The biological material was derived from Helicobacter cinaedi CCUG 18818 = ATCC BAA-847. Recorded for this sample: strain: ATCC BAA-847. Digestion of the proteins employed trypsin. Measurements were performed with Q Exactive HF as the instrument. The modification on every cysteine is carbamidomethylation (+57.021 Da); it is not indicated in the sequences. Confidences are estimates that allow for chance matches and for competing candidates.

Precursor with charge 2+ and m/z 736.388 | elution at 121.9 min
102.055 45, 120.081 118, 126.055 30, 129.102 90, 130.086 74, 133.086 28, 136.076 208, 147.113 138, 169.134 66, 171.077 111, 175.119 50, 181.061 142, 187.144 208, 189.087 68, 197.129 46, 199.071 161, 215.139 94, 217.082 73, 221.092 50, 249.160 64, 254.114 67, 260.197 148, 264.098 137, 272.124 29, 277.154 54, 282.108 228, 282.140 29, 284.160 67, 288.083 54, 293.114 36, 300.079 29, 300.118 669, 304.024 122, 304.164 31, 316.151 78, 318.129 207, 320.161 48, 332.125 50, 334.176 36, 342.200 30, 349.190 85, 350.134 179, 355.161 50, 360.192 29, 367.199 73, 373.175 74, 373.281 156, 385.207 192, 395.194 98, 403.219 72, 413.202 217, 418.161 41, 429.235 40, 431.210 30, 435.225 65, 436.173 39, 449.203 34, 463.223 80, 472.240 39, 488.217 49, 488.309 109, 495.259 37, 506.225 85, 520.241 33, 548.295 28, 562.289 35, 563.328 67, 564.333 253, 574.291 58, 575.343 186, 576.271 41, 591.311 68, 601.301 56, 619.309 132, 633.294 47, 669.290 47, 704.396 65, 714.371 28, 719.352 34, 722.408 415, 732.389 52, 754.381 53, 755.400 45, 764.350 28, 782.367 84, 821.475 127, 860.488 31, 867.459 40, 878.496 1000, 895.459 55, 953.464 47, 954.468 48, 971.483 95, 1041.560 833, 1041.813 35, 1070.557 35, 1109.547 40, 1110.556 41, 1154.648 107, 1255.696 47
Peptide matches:
1. ESTLYGVFSDLLK (99%)
Modifications: none; Elemental formula: C68H106N14O22; Monoisotopic mass: 1470.7606 Da; Matched intensity: 63%; Bonds covered: 11 of 12; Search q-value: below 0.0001; Protein: Heat shock protein (htpX, A0AAI8MIZ8); Location: 102-114; Neutral mass: 1470.761 Da
Annotated peaks:
y1 147.113
y2 260.197
y3 373.281
y4 488.309
y5 575.343
y6 722.408
y7 821.475
y8 878.496
y9 1041.560
y10 1154.648
y11 1255.696
b2 217.082
b3 318.129
b4 431.210
y1-H2O 129.102
y1-NH3 130.086
y6-H2O 704.396
y8-H2O 860.488
b2-H2O 199.071
b3-H2O 300.118
b4-H2O 413.202
b5-H2O 576.271
a1 102.055
a2 189.087
a4 403.219
internal TL-CO 187.144
internal TL-H2O 197.129
internal TL 215.139
internal YG 221.092
internal LY-CO 249.160
internal LY 277.154
internal GVF 304.164
internal SDL 316.151
internal YGV 320.161
internal FSD-H2O 332.125
internal LYG 334.176
internal DLL 342.200
internal FSD 350.134
internal SDLL 429.235
internal TLYG 435.225
internal VFSD 449.203
immonium F 120.081
immonium Y 136.076